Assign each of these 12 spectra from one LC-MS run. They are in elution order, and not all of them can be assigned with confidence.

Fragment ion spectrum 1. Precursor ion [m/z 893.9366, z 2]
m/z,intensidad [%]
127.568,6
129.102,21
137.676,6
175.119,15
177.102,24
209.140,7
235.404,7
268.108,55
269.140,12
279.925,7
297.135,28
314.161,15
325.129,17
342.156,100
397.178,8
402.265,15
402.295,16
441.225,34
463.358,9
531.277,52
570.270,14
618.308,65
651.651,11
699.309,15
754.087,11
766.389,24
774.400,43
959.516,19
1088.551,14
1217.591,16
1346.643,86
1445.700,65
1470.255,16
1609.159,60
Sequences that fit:
1) (cam)-FHVEEEGKGVSPTGEK (weak, 45%)
2) FH(cam)VEEEGKGVSPTGEK (very weak, 30%)
The doubt is over which residue is modified.
Explained peaks (first sequence):
mz,ion
129.102,y1-H2O+
177.102,a1+
314.161,a2+
342.156,b2+
441.225,b3+
531.277,y5+
570.270,b4+
618.308,y6+
699.309,b5+
774.400,y8+
959.516,y10+
1088.551,y11+
1217.591,y12+
1346.643,y13+
1445.700,y14+

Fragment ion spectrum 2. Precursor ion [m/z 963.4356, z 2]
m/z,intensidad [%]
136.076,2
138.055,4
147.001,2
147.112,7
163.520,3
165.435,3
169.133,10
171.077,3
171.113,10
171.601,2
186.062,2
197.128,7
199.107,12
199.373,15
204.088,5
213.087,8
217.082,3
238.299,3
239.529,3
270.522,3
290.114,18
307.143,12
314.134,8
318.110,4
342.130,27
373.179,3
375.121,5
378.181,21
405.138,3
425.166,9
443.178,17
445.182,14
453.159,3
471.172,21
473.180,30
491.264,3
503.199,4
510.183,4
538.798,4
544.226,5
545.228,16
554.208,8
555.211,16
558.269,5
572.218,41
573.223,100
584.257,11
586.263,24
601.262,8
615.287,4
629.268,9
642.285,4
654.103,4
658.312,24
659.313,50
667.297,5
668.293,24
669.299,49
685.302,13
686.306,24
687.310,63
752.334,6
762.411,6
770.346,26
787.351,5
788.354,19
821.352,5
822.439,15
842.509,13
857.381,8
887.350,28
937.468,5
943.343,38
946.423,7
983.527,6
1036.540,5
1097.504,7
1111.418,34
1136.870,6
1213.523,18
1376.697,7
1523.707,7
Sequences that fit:
1) N(-nh3)GYSPVLDC(cam)HTAHIAC(cam)K (very weak, 35%)
Explained peaks:
mz,ion
136.076,imm Y
147.112,y1+
290.114,a3+
307.143,y2+
318.110,b3+
378.181,y3+
405.138,b4+
491.264,y4+
601.262,b6+
937.468,y8+
1097.504,y9+

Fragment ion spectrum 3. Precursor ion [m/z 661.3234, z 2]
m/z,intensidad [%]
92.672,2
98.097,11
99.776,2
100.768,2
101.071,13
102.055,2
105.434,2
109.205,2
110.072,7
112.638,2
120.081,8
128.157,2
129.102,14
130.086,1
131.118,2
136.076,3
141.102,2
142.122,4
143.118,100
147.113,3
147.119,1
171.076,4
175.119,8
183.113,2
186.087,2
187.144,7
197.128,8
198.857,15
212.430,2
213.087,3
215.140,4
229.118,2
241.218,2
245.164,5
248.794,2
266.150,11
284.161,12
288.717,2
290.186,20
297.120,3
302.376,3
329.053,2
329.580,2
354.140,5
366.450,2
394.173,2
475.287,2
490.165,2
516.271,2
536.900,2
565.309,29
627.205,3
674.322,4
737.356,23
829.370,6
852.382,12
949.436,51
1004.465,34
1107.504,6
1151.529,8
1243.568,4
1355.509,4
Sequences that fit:
1) LTSAPDGN(deam)GGLYR (very strong, 98%)
PTMs: deamidation on N8
Precursor error: +0.9 ppm
Explained intensity: 32%
Organism: Schistosoma mansoni
Explained peaks:
mz,ion
136.076,imm Y
175.119,y1+
187.144,a2+
197.128,b2-H2O+
215.140,b2+
284.161,b3-H2O+
565.309,y5+
737.356,y7+
852.382,y8+
949.436,y9+
1107.504,y11+

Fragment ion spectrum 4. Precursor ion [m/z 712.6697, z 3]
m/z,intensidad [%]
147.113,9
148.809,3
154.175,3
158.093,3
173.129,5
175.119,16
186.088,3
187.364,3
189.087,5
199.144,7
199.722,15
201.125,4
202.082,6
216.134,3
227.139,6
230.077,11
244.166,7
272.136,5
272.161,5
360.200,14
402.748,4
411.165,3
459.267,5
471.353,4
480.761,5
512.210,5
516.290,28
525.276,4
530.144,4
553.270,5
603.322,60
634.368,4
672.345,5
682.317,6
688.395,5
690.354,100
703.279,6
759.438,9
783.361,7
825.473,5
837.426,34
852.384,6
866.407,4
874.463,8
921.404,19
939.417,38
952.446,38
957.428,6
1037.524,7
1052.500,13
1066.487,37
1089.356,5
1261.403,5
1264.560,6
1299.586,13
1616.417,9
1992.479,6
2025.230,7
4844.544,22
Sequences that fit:
1) (cam)-LTGSHETSSINDFSSGVANR (moderate, 65%)
Explained peaks:
mz,ion
158.093,y1-NH3+
173.129,internal SI-CO
175.119,y1+
186.088,internal AN
189.087,internal TS
201.125,internal SI
202.082,internal ND-CO
230.077,internal ND
244.166,a2+
272.136,y2-NH3+
272.161,b2+
360.200,y3+
411.165,internal GSHE
459.267,y4+
516.290,y5+
525.276,a5+
553.270,b5+
603.322,y6+
672.345,y7-H2O+
682.317,b6+
690.354,y7+
783.361,b7+
837.426,y8+
852.384,b8-H2O+
939.417,b9-H2O+
952.446,y9+
957.428,b9+
1052.500,b10-H2O+
1066.487,y10+
1299.586,b12+

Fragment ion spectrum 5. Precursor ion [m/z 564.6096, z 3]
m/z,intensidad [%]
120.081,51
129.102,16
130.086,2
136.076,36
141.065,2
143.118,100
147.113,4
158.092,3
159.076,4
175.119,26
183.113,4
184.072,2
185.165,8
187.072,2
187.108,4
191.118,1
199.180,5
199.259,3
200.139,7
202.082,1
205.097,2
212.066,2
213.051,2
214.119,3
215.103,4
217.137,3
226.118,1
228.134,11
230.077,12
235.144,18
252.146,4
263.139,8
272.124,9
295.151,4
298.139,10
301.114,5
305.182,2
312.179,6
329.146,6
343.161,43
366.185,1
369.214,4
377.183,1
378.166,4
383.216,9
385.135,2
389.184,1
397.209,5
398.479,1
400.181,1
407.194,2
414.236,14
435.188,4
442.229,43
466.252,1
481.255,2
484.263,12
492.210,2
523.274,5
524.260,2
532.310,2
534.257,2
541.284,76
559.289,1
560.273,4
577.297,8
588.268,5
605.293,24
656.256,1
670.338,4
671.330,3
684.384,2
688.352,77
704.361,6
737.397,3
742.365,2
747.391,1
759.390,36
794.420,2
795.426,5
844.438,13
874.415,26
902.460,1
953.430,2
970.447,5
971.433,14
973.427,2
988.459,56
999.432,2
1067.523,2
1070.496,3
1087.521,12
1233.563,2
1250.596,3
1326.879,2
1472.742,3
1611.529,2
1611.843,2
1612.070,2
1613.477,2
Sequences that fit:
1) (cam)-LGDVYVNDAFGTAHR (moderate, 75%)
Explained peaks:
mz,ion
120.081,imm F
136.076,imm Y
141.065,internal GT-H2O
143.118,a1+
158.092,y1-NH3+
159.076,internal GT
175.119,y1+
187.072,internal DA
187.108,internal DV-CO
200.139,a2+
202.082,internal ND-CO
205.097,internal FG
214.119,internal VN
215.103,internal DV
228.134,b2+
230.077,internal ND
235.144,internal VY-CO
263.139,internal VY
272.124,internal GDV
295.151,y2-NH3+
301.114,internal NDA
312.179,y2+
329.146,internal VND
343.161,b3+
366.185,y3-NH3+
377.183,internal YVN
378.166,internal DVY
383.216,y3+
400.181,internal VNDA
414.236,a4+
435.188,internal GDVY
442.229,b4+
466.252,y4-H2O+
484.263,y4+
492.210,internal YVND
523.274,y5-H2O+
524.260,y5-NH3+
541.284,y5+
577.297,a5+
605.293,b5+
670.338,y6-H2O+
671.330,y6-NH3+
688.352,y6+
704.361,b6+
742.365,y7-NH3+
759.390,y7+
874.415,y8+
970.447,y9-H2O+
971.433,y9-NH3+
988.459,y9+
1070.496,y10-NH3+
1087.521,y10+
1233.563,y11-NH3+
1250.596,y11+

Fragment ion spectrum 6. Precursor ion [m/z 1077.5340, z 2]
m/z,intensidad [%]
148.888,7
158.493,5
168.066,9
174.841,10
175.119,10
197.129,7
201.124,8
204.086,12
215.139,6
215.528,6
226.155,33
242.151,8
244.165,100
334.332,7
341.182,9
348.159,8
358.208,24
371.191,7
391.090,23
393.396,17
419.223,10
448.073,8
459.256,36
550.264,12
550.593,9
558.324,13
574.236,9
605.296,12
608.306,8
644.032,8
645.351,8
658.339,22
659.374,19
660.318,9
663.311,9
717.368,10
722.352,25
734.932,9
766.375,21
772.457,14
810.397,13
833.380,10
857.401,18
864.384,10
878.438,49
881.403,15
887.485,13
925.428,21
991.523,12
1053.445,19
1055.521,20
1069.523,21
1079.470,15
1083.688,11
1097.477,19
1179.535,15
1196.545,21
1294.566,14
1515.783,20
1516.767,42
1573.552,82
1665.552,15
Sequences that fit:
1) LTSSTNIQIVGDDLTVTNPK and a calcium ion in place of two protons (+37.947 Da), position not fixed by the fragments (strong, 90%)
Explained peaks:
mz,ion
197.129,b2-H2O+
215.139,b2+
226.155,y2-H2O+
244.165,y2+
341.182,y3-NH3+
358.208,y3+
371.191,b4-H2O+
459.256,y4+
558.324,y5+
659.374,y6+
772.457,y7+
925.428,y8+
1079.470,y10-H2O+
1097.477,y10+
1196.545,y11+

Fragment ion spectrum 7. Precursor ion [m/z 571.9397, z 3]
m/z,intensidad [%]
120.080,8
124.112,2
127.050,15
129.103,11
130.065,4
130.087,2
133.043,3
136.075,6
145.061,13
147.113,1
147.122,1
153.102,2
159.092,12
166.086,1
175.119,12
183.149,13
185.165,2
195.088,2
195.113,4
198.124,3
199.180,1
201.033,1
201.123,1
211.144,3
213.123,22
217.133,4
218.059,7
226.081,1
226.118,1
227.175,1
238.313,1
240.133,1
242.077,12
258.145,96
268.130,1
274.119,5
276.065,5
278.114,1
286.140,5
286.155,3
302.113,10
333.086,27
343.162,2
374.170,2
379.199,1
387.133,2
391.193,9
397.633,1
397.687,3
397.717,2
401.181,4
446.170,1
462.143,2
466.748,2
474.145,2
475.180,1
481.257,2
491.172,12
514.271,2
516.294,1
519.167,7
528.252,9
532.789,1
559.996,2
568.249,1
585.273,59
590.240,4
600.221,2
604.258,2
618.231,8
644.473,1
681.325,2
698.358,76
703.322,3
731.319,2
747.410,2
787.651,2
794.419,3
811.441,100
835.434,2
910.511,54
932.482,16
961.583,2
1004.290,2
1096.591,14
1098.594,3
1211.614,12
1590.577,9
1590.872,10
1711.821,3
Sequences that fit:
1) (cam)-DIGC(cam)DWVILGHSER (moderate, 70%)
Explained peaks:
mz,ion
133.043,imm C(cam)
145.061,a1+
159.092,imm W
175.119,y1+
195.088,internal GH
199.180,internal IL-CO
218.059,internal GC(cam)
227.175,internal IL
258.145,a2+
268.130,b2-H2O+
274.119,internal DW-CO
276.065,internal C(cam)D
286.140,b2+
286.155,internal WV
302.113,internal DW
333.086,internal GC(cam)D
343.162,b3+
374.170,y3-NH3+
391.193,y3+
401.181,internal DWV
446.170,internal IGC(cam)D
462.143,internal C(cam)DW
519.167,internal GC(cam)DW
528.252,y4+
568.249,y5-NH3+
585.273,y5+
681.325,y6-NH3+
698.358,y6+
794.419,y7-NH3+
811.441,y7+
910.511,y8+
1096.591,y9+
1211.614,y10+

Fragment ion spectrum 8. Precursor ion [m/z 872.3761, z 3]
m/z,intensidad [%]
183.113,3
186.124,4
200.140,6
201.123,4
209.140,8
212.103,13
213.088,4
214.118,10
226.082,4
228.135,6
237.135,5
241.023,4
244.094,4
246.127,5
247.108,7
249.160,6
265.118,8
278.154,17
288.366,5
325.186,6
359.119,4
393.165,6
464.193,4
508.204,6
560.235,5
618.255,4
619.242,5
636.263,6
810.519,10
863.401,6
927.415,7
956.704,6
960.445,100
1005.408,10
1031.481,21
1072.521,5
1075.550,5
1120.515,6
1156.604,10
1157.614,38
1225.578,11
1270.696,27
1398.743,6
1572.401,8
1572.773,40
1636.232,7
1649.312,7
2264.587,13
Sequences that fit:
1) EYGLDAC(cam)NVGDEGGFAPNIQDN(deam)MK (strong, 90%)
PTMs: carbamidomethylation on C7 and deamidation on N22
Precursor error: +4.3 ppm
Explained intensity: 40%
Explained peaks:
mz,ion
226.082,internal EGG-H2O
244.094,internal EGG
265.118,a2+
278.154,y2+
325.186,internal PNI
359.119,internal QDN(deam)
508.204,y4+
560.235,b5-H2O+
618.255,y5-H2O+
619.242,y5-NH3+
636.263,y5+
863.401,y7+
960.445,y8+
1005.408,b9-NH3+
1031.481,y9+

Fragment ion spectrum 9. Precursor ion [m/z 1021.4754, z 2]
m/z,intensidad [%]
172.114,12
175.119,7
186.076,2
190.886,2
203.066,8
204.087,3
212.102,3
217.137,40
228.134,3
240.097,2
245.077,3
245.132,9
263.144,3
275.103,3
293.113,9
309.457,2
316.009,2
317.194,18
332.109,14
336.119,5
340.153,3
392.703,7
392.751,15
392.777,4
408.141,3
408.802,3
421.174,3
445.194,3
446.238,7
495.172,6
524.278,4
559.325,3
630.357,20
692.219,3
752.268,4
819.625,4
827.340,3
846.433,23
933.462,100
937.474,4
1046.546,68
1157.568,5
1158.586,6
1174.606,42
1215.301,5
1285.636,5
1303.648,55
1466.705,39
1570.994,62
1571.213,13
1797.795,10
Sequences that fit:
1) MISDEYEQLSSEALEAAR (very strong, 99%)
PTMs: none
Precursor error: +2.6 ppm
Explained intensity: 74%
Explained peaks:
mz,ion
175.119,y1+
203.066,internal SD
217.137,a2+
245.077,internal DE
245.132,b2+
275.103,internal EY-H2O
293.113,internal EY
317.194,y3+
332.109,internal SDE
408.141,internal DEY
421.174,internal YEQ
445.194,internal ISDE
446.238,y4+
495.172,internal SDEY
559.325,y5+
630.357,y6+
846.433,y8+
933.462,y9+
1046.546,y10+
1157.568,y11-NH3+
1174.606,y11+
1285.636,y12-H2O+
1303.648,y12+
1466.705,y13+
1797.795,y16+

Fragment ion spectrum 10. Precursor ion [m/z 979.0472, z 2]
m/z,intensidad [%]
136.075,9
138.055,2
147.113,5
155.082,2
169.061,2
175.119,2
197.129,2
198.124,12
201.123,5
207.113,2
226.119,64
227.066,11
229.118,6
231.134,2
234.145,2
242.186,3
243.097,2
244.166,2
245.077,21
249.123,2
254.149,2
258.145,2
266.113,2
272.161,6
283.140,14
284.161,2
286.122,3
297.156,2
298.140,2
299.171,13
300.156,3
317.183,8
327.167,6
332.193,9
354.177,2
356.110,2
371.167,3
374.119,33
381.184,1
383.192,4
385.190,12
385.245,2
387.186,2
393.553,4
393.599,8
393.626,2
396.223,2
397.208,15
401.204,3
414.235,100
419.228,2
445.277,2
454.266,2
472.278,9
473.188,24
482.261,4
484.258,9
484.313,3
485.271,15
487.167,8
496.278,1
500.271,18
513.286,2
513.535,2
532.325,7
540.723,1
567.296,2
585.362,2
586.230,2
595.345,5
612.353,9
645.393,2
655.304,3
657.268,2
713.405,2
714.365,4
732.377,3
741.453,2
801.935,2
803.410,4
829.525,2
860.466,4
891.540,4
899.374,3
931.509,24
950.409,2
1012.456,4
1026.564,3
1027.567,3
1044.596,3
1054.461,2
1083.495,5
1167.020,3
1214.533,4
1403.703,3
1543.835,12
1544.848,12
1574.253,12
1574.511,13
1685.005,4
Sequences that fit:
1) VETGIIKPGMVVTFAPQGL (strong, 90%)
PTMs: none
Precursor error: +2.3 ppm
Explained intensity: 39%
Organism: Schistosoma mansoni
Explained peaks:
mz,ion
201.123,a2+
229.118,b2+
254.149,internal TGI-H2O
272.161,internal TGI
283.140,internal PQG
286.122,internal PGM
297.156,internal APQ
299.171,y3-H2O+
300.156,y3-NH3+
317.183,y3+
354.177,internal APQG
385.190,internal PGMV
385.245,internal TGII
387.186,b4+
396.223,y4-H2O+
397.208,y4-NH3+
401.204,internal ETGI
414.235,y4+
419.228,internal VTFA
472.278,a5+
482.261,b5-H2O+
484.258,internal PGMVV
485.271,y5+
500.271,b5+
595.345,b6-H2O+
741.453,b7+
1026.564,b10+
1027.567,b10+ M+1

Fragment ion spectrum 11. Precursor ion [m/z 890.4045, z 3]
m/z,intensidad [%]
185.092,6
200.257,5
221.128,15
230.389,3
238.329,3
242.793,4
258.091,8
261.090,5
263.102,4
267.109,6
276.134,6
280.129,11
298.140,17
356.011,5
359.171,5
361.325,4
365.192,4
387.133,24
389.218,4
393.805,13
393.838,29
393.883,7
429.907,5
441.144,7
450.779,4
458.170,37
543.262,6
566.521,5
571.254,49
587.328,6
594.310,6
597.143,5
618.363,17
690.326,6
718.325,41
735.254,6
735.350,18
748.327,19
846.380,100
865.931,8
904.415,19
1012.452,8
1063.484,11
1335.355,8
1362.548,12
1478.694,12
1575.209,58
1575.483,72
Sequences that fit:
1) C(cam)PEALFQPSFLGMESAGVHETTFN (strong, 90%)
PTMs: carbamidomethylation on C1
Precursor error: -0.8 ppm
Explained intensity: 52%
Organism: Schistosoma mansoni
Explained peaks:
mz,ion
185.092,internal PS
258.091,b2+
261.090,internal ME
263.102,y2-NH3+
267.109,internal HE
276.134,internal FQ
280.129,y2+
298.140,internal PEA
365.192,internal AGVH
387.133,b3+
389.218,internal LFQ
458.170,b4+
543.262,a5+
571.254,b5+
690.326,a6+
718.325,b6+
748.327,y6+
846.380,b7+
904.415,y8+
1012.452,b9-H2O+

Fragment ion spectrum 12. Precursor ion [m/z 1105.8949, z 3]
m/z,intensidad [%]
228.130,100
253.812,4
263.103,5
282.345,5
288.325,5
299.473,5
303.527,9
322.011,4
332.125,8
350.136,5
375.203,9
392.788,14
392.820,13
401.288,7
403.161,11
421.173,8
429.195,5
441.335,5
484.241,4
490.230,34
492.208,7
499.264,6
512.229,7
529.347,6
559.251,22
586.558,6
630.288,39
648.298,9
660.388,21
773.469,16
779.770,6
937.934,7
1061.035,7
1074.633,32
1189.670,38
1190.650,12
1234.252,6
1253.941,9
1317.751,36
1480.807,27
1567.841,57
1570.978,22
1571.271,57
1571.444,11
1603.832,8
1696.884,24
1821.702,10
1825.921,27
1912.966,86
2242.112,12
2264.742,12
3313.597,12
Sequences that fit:
1) (cam)-VAFDSAIAELDTLSEESYKDSTIIMQLLR (moderate, 70%)
Explained peaks:
mz,ion
263.103,internal FD
332.125,internal FDS-H2O
350.136,internal FDS
375.203,b3+
401.288,y3+
421.173,internal AFDS
429.195,internal AELD
490.230,b4+
529.347,y4+
559.251,b5-H2O+
630.288,b6-H2O+
648.298,b6+
660.388,y5+
773.469,y6+
1074.633,y9+
1189.670,y10+
1317.751,y11+
1480.807,y12+
1567.841,y13+
1571.271,b28++
1696.884,y14+
1825.921,y15+
1912.966,y16+
2242.112,y19+

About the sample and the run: The specimen is from Schistosoma mansoni. Sample conditions: material: esophageal fragment; time: adult, 45 days after mouse infection. Protease used: trypsin.